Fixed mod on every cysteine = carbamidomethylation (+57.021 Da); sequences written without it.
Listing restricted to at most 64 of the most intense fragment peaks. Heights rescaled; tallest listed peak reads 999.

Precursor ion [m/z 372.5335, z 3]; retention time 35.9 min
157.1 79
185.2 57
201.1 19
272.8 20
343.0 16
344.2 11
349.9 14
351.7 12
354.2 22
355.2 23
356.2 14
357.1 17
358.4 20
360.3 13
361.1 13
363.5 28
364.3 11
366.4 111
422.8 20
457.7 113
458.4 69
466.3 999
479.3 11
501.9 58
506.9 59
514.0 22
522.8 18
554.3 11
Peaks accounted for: y(9)++ = 466.3, b(2) = 185.2, y(10)-H2O++ = 514.0, a(2) = 157.1, y(9)-H2O++ or y(9)-NH3++ = 457.7
Likeliest peptide: AISGGADFIHK [near certain]
Modified residues: none
Formula: C50H78N14O15
Monoisotopic mass: 1114.5771 Da
Precursor mass error: +1.4 ppm
Explained intensity: 68%
Bond coverage: 1 of 10
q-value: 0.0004
Protein match: Mannosyl-glycoprotein endo-beta-N-acetylglucosamidase (NWMN_1667, A0A0H3KH72)
Position in protein: 206-216
Organism: Staphylococcus aureus
Measured neutral mass: 1114.579 Da
Residues whose order the peaks leave open: A1-I2, S3-K11

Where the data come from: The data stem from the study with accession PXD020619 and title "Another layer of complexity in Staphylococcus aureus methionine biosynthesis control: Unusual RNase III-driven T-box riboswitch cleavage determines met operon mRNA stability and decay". Taxonomy: Staphylococcus aureus subsp. aureus str. Newman. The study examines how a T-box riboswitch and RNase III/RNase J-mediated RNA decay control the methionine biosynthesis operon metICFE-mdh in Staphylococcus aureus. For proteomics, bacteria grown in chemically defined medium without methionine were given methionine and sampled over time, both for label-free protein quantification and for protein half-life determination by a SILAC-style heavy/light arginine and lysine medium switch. Sample conditions: strain: Newman; material: cells; medium: chemically defined medium without methionine; treatment: methionine addition after methionine deprivation; dose: 10 mM methionine; time: 60 min after methionine addition; method: Orbitrap Elite, label-free. The proteins were cleaved with trypsin. Fragmentation: CID. The fragment scans are low resolution (about ±0.5 m/z).